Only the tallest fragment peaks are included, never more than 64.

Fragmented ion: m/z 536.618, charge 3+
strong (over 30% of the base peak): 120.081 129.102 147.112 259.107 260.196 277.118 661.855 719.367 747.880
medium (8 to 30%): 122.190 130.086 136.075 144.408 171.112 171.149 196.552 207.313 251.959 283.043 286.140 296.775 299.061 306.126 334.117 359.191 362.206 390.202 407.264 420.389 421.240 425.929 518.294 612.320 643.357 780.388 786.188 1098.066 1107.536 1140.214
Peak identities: 136.075 is immonium Y | 171.112 is b2 | 286.140 is b3 | 612.320 is y10^2 | 661.855 is y11^2 | 719.367 is y12^2 | 747.880 is y13^2 | 780.388 is y6 | 1107.536 is y9-NH3
Suggested sequence: LGDVVSTRLYERAE
ID confidence: high, 90%
Elemental formula: C69H114N20O24
Matched intensity: 26%
Backbone bonds with an ion: 5 of 13
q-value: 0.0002
Protein match: Cellular retinoic acid-binding protein 1 (H-FABP, M9P0N9)
Protein positions: 120-133
Organism: Sparus aurata

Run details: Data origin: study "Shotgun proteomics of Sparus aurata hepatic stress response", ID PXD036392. The sample was sourced from Sparus aurata. Recorded for this sample: material: liver; trial: overcrowding; time: 54 days. Proteins were cut into peptides with trypsin. Instrument of acquisition: Q Exactive.